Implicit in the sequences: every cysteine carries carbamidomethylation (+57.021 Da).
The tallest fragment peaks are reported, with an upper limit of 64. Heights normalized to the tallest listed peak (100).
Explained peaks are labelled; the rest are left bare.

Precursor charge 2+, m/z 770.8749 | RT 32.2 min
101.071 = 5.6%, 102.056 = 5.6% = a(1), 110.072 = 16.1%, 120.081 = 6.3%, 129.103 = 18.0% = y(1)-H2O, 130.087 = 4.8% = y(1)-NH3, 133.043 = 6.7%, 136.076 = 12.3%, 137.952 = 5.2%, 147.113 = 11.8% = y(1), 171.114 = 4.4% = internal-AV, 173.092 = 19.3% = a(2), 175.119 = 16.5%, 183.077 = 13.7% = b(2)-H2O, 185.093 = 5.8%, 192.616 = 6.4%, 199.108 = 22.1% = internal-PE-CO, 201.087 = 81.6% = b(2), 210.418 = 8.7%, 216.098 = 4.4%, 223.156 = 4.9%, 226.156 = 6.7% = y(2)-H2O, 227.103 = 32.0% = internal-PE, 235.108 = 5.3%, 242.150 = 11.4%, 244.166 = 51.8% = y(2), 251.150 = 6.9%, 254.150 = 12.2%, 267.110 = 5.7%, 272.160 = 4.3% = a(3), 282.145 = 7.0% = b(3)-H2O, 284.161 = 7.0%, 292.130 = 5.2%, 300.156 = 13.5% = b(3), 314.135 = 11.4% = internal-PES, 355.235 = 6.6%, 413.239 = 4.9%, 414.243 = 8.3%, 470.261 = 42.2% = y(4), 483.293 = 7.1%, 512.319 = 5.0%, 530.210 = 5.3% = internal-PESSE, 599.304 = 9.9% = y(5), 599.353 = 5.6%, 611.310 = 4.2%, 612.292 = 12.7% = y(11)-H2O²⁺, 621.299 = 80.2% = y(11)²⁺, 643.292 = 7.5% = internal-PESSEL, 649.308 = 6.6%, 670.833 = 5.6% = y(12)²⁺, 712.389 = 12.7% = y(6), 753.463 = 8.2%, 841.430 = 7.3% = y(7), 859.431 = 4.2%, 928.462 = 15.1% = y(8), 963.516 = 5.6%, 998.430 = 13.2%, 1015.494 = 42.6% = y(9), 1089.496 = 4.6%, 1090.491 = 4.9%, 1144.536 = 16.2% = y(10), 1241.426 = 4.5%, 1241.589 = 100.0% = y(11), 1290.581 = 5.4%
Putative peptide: EAVPESSELEPEPK
Reliability: 99%
Modified residues: none | Theoretical neutral mass: 1539.7304 Da | Bond coverage: 11 of 13 | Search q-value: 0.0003 | Protein: Secreted acidic protein 1A-like isoform X1 (LOC116296529, A0A6P8HVI0) | Measured neutral mass: 1539.735 Da | Peptide ends: one end was not made by the enzyme

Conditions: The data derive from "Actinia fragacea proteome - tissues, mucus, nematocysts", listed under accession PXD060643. Origin (species): Actinia fragacea. Sample details: extract: SDT buffer protein extract, trypsin digest. enzyme=trypsin. The peptide ions were fragmented by HCD; the mass spectrometer was Q Exactive HF.